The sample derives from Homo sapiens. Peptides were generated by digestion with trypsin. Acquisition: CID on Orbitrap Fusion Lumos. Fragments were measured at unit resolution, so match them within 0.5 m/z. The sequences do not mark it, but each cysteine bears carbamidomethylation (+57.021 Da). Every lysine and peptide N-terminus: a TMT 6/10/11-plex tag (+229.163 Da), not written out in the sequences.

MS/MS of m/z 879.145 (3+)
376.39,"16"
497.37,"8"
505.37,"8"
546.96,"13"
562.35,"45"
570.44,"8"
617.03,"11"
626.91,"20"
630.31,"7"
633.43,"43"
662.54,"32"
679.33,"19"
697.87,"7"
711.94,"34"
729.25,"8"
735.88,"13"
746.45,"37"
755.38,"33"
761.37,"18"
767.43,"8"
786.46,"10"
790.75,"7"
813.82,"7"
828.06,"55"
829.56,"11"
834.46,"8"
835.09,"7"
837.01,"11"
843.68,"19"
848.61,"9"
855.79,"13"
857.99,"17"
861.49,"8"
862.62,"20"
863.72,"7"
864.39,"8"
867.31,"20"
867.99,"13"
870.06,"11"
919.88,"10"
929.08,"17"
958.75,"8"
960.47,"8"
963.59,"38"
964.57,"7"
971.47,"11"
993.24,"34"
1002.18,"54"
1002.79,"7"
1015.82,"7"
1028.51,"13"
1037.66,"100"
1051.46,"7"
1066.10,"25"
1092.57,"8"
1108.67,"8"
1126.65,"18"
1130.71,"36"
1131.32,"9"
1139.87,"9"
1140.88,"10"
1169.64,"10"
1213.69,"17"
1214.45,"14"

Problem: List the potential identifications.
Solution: EIGTHILVCAVSYTTQAGEK [99%]

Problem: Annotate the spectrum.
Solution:
* 376.39 = y1
* 497.37 = b7 2+
* 505.37 = y2
* 546.96 = b8 2+
* 562.35 = y3
* 626.91 = b9 2+
* 630.31 = b4
* 633.43 = y4
* 662.54 = b10 2+
* 711.94 = b11 2+
* 746.45 = b12-H2O 2+
* 755.38 = b12 2+
* 761.37 = y5
* 767.43 = b5
* 828.06 = b13-H2O 2+
* 837.01 = b13 2+
* 862.62 = y6
* 863.72 = y6 iso1
* 929.08 = b15-H2O 2+
* 963.59 = y7
* 964.57 = y7 iso1
* 993.24 = b16-H2O 2+
* 1002.18 = b16 2+
* 1037.66 = b17 2+
* 1066.10 = b18 2+
* 1092.57 = b8
* 1108.67 = y8-H2O
* 1126.65 = y8
* 1130.71 = b19 2+
* 1213.69 = y9

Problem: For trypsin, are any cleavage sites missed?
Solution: There are none.

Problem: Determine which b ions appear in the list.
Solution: b4, b5, b7, b8, b9, b10, b11, b12, b13, b16, b17, b18 and b19.